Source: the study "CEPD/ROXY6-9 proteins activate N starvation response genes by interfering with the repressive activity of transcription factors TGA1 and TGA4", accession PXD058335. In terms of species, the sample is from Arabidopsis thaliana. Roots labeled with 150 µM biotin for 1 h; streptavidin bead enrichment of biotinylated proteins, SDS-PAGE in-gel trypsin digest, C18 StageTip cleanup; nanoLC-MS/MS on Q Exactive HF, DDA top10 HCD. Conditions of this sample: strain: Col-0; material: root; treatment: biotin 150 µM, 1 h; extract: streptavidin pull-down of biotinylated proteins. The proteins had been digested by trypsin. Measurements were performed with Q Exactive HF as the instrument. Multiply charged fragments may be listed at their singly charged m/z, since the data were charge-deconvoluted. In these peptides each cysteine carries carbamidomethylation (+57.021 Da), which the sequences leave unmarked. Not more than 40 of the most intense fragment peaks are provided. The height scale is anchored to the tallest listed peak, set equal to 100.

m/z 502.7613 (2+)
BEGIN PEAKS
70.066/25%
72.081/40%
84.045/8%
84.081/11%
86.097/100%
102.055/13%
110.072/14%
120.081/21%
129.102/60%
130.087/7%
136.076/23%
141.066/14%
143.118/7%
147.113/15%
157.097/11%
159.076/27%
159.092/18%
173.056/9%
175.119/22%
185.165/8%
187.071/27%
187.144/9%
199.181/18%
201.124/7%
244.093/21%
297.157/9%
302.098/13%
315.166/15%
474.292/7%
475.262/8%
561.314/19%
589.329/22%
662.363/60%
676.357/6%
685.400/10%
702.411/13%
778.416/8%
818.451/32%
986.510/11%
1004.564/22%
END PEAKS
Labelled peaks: 72.081 -> Imm-V | 84.045 -> Imm-E-H2O | 86.097 -> Imm-L/I | 102.055 -> Imm-E | 129.102 -> int. GV-CO | 157.097 -> int. GV | 159.076 -> a2 | 159.092 -> Imm-W | 175.119 -> y1 | 187.071 -> b2 | 201.124 -> int. VT | 244.093 -> b3 | 561.314 -> y4 | 662.363 -> y5 | 818.451 -> y7
Interpretation: GEGVTSLWR
Posterior probability: 0.99
Other contenders: none
Modified residues: none; Error: -0.6 ppm; Share of listed intensity explained: 59%; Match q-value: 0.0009; Measured neutral mass: 1003.508 Da; Order not shown by the fragments: G1-E2, S6-W8